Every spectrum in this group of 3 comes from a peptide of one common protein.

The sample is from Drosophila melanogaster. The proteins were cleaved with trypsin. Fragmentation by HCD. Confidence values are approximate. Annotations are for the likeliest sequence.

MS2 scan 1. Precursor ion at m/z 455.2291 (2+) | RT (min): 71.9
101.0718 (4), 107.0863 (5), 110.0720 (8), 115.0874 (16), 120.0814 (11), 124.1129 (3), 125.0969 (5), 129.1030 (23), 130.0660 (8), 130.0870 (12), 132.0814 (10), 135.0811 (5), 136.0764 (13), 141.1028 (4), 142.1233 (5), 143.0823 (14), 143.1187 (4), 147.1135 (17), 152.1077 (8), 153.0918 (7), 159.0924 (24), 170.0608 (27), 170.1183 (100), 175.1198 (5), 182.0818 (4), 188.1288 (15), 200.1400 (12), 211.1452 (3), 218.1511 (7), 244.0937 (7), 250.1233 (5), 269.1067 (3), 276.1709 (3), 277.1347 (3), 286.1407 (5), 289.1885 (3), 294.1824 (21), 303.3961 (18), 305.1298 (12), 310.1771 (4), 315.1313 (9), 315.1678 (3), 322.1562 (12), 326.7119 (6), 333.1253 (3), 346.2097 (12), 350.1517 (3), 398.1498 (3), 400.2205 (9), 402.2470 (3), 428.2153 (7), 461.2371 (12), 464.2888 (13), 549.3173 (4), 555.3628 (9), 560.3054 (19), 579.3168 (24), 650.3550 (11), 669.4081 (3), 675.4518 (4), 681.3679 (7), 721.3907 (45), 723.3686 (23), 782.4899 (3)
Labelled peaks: 147.11 (y1 +K), 218.15 (y2 +A), 289.19 (y3 +A), 346.21 (y4 +G), 461.24 (y5 +D), 560.31 (y6 +V), 723.37 (y7 +Y), 350.15 (b2 +WY), 129.10 (y1-H2O), 130.09 (y1-NH3), 200.14 (y2-H2O), 322.16 (a2), 244.09 (DGA internal), 315.13 (DGAA internal), 136.08 (imm Y), 159.09 (imm W)
Putative IDs:
* WYVDGAAK	confident

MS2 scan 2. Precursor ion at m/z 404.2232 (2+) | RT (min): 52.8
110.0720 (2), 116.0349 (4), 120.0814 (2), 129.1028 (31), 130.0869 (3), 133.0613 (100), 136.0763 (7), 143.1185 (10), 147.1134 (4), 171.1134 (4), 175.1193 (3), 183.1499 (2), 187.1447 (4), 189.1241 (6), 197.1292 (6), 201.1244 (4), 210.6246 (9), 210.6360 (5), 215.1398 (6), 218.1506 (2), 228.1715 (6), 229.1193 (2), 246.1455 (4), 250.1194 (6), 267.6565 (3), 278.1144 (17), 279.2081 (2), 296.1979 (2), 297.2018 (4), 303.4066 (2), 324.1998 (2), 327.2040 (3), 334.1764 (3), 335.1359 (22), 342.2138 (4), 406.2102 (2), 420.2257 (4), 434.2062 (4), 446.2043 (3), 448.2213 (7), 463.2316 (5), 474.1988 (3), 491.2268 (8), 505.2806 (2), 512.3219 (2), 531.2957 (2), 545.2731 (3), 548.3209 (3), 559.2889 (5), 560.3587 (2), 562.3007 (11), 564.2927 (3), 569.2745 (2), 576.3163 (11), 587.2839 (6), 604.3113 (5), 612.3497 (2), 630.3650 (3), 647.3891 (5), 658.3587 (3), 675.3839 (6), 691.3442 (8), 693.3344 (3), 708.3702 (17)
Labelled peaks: 133.06 (y1 +N), 246.15 (y2 +I), 708.37 (y6), 228.17 (b2 +VK), 342.21 (b3 +N), 505.28 (b4 +Y), 562.30 (b5 +G), 675.38 (b6 +I), 116.03 (y1-NH3), 229.12 (y2-NH3), 448.22 (y4-H2O), 691.34 (y6-NH3), 545.27 (b5-NH3), 658.36 (b6-NH3), 647.39 (a6), 143.12 (GI-CO internal), 171.11 (GI internal), 250.12 (NY-CO internal), 278.11 (NY internal), 334.18 (YGI internal), 335.14 (NYG internal), 406.21 (KNY internal), 463.23 (KNYG internal), 136.08 (imm Y)
Putative IDs:
* VKNYGIN	confident

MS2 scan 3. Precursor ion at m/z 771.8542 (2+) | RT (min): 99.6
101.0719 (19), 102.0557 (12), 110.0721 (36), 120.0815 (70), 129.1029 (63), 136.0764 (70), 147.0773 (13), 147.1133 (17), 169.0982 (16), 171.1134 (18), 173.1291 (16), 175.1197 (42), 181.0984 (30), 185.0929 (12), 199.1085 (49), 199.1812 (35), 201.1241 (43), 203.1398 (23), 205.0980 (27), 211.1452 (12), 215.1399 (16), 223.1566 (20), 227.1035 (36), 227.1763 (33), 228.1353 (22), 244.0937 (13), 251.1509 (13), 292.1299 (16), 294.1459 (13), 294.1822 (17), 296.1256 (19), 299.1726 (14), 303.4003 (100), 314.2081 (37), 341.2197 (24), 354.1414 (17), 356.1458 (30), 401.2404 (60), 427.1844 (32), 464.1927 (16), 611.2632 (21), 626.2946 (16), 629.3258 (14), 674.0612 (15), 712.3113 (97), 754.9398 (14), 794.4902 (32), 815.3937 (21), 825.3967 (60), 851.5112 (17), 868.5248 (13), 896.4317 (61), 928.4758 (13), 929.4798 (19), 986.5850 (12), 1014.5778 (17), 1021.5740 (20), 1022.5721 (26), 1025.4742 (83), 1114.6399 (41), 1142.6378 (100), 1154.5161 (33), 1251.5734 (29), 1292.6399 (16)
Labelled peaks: 175.12 (y1 +R), 464.19 (y3 +C[Carbamidomethyl]E), 611.26 (y4 +F), 712.31 (y5 +T), 825.40 (y6 +I), 896.43 (y7 +A), 1025.47 (y8 +E), 1154.52 (y9 +E), 1251.57 (y10 +P), 626.29 (y10(2+)), 205.10 (b2 +FG), 292.13 (b3 +S), 356.15 (PEE internal), 427.18 (PEEA internal), 102.06 (imm E), 120.08 (imm F)
Putative IDs:
* FGSPEEAITFC[Carbamidomethyl]ER	confident

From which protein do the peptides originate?
NADH dehydrogenase [ubiquinone] iron-sulfur protein 4, mitochondrial (ND-18, Q9VWI0).

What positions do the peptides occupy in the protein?
FGSPEEAITFCER (135-147), WYVDGAAK (152-159), VKNYGIN (165-171).

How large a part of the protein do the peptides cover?
The peptides include 28 of the 183 residues of the protein (15%).